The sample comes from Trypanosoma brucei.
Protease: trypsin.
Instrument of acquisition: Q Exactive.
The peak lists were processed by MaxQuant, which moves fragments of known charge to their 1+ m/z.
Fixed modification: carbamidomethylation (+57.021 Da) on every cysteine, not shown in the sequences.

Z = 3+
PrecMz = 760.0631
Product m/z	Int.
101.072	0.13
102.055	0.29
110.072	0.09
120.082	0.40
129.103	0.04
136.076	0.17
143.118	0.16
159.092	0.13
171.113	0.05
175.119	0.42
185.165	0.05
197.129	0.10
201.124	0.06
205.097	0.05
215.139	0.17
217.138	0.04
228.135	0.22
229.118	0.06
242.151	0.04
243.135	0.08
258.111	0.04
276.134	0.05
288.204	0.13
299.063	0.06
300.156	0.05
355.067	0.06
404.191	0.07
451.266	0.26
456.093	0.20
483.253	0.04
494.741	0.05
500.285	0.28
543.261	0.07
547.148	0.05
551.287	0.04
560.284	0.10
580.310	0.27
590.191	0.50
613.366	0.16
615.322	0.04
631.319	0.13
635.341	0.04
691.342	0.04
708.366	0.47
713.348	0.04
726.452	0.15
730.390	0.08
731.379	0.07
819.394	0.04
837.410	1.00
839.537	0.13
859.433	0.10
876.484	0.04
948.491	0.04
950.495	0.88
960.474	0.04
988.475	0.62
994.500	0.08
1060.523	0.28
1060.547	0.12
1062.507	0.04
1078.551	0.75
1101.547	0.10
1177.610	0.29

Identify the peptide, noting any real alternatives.
FGAQGVAVEEIVQLEQEYLR [very high]

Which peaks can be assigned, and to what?
* 101.072 = immonium Q
* 102.055 = immonium E
* 120.082 = immonium F
* 136.076 = immonium Y
* 143.118 = int(VA-CO)
* 171.113 = int(VA)
* 175.119 = y(1)
* 201.124 = int(VE-CO)
* 205.097 = b(2)
* 215.139 = int(EI-CO)
* 228.135 = int(VQ)
* 229.118 = int(VE)
* 242.151 = int(QL)
* 243.135 = int(EI)
* 258.111 = int(EQ)
* 276.134 = b(3)
* 288.204 = y(2)
* 300.156 = int(AVE)
* 404.191 = b(4)
* 451.266 = y(3)
* 543.261 = b(6)-NH3
* 560.284 = b(6)
* 580.310 = y(4)
* 631.319 = b(7)
* 691.342 = y(5)-NH3
* 708.366 = y(5)
* 730.390 = b(8)
* 819.394 = y(6)-H2O
* 837.410 = y(6)
* 859.433 = b(9)
* 950.495 = y(7)
* 960.474 = a(10)
* 988.475 = b(10)
* 1060.547 = y(8)-H2O
* 1078.551 = y(8)
* 1101.547 = b(11)
* 1177.610 = y(9)